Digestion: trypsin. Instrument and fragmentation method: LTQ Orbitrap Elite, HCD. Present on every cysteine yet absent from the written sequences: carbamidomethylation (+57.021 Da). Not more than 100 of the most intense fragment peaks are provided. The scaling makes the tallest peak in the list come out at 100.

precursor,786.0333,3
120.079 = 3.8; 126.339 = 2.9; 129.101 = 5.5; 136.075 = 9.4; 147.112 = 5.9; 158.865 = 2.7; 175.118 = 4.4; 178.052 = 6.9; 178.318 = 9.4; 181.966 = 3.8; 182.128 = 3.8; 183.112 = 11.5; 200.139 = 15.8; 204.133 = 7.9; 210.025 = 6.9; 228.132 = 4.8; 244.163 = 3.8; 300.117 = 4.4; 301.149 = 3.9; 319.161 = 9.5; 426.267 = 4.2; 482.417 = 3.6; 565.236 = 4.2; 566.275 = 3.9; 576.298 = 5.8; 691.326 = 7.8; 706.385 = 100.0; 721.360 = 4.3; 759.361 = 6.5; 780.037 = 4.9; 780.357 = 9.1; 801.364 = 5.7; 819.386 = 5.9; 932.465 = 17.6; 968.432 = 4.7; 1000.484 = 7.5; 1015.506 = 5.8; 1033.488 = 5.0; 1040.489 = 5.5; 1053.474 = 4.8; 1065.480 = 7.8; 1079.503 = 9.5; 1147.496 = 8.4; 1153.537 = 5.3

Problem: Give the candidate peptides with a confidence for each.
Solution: QVETDGKEYNIM[Oxidation]LQDGTVDGK (very strong, 99%)

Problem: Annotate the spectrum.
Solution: y1+ (147.11), y2+ (204.13), y3+ (319.16), y6+ (576.30), y7+ (691.33), y8+ (819.39), y9+ (932.47), y10+ (1079.50), y18++ (1000.48), b2+ (228.13), y1-H2O+ (129.10), y3-H2O+ (301.15), y8-H2O+ (801.36), y10-CH4SO+ (1015.51), b10-NH3+ (1147.50), a2+ (200.14), precursor-H2O+++ (780.04), precursor-NH3+++ (780.36), immonium Y (136.08)

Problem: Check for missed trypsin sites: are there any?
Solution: Yes: after K7 (1 in all).